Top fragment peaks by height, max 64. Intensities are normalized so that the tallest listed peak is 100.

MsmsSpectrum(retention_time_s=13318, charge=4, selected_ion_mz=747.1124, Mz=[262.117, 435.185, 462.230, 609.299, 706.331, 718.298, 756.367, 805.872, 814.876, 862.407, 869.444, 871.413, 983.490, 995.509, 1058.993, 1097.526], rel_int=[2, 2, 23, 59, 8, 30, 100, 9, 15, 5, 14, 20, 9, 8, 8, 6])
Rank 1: MM[+15.9949]RPGEPPTKDAAETLFNNLFFSAER
ID confidence: 50%
Other contenders: M[+15.9949]MRPGEPPTKDAAETLFNNLFFSAER [40%]
Identified fragments (best match):
y6	756.37
y5	609.30
b6	718.30
y4	462.23
b16^2	871.41
b15^2	814.88
y7	869.44
y8	983.49
b15-H2O^2	805.87
b19^2	1058.99
b19^3	706.33
y9	1097.53
b16-H2O^2	862.41
b3	435.19
int(FN)	262.12

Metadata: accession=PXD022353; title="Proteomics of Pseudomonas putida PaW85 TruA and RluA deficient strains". Organism: Pseudomonas putida KT2440. Experimental condition: strain: PaW85 (KT2440 isogenic); material: whole cells; genotype: wild type; medium: M9 glucose + casamino acids; time: mid-log phase. Peptides were produced with trypsin as the protease. Source instrument: LTQ Orbitrap XL.